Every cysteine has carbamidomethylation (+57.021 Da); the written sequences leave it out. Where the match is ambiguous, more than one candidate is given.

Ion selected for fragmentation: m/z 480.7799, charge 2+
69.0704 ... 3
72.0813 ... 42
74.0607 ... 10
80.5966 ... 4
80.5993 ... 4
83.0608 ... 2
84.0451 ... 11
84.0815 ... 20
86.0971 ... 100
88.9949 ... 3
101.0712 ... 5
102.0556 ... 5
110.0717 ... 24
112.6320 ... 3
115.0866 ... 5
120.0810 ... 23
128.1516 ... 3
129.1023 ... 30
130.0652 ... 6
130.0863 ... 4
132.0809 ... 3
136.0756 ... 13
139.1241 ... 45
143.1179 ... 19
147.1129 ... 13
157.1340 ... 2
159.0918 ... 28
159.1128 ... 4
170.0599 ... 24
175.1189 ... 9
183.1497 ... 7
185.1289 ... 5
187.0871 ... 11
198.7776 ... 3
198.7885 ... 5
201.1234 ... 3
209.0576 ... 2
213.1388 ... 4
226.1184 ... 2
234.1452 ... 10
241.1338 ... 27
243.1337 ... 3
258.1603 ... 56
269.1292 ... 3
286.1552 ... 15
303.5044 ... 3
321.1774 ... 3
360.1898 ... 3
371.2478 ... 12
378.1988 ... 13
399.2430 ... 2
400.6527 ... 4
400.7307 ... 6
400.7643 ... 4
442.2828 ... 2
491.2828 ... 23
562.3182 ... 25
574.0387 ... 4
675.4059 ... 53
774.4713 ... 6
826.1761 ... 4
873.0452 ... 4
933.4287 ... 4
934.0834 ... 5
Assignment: WVIALGSSK
Confidence: 0.99
Elemental formula: C45H73N11O12
Theoretical neutral mass: 959.5440 Da
Error: +1.3 ppm
Matched intensity: 58%
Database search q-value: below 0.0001
Residues the ladder does not order: none
Peak assignments:
  72.0813 imm. V
  84.0815 imm. K-17
  86.0971 imm. L/I
  129.1023 y1-18
  130.0863 y1-17
  147.1129 y1
  157.1340 int. IA-28
  159.0918 imm. W
  185.1289 int. IA
  234.1452 y2
  258.1603 a2
  286.1552 b2
  321.1774 y3
  360.1898 y4-18
  371.2478 a3
  378.1988 y4
  399.2430 b3
  491.2828 y5
  562.3182 y6
  675.4059 y7
  774.4713 y8

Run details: This sample is of Schistosoma mansoni origin. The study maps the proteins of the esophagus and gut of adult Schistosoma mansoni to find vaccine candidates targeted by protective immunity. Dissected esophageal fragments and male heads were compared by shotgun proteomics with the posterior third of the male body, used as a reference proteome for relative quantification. The protease used was trypsin.